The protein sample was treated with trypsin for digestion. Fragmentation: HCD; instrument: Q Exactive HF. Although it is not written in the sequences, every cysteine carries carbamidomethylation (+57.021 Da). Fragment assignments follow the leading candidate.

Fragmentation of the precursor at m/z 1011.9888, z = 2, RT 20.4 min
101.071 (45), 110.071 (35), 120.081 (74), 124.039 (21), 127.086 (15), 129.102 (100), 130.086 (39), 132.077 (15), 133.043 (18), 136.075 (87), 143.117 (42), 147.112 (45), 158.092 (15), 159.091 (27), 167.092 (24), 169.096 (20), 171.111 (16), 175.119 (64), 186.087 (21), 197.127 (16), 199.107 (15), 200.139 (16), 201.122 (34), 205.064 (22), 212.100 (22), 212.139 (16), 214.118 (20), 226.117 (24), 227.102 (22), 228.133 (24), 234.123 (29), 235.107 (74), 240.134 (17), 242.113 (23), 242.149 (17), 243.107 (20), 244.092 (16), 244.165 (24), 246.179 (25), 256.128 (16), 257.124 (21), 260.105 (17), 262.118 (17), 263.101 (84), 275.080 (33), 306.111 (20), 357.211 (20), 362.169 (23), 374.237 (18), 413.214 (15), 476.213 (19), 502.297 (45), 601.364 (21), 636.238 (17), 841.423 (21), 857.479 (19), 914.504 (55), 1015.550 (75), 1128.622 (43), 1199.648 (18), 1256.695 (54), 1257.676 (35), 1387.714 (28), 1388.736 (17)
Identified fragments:
147.112: y1
246.179: y2
374.237: y3
502.297: y4
601.364: y5
857.479: y8
914.504: y9
1015.550: y10
1128.622: y11
1199.648: y12
1256.695: y13
1387.714: y14
263.101: b2
362.169: b3
476.213: b4
636.238: b5
129.102: y1-H2O
130.086: y1-NH3
357.211: y3-NH3
235.107: a2
242.149: int. GAL
243.107: int. GGQ
257.124: int. GQA
260.105: int. MGA
101.071: immonium Q
120.081: immonium F
133.043: immonium C(cam)
What it could be:
1. DFVNCMGALTGGQAVQQVK, 99%
Modified residues: only the fixed ones; Explained intensity: 53%; Bond coverage: 15 of 18; Observed mass: 2021.963 Da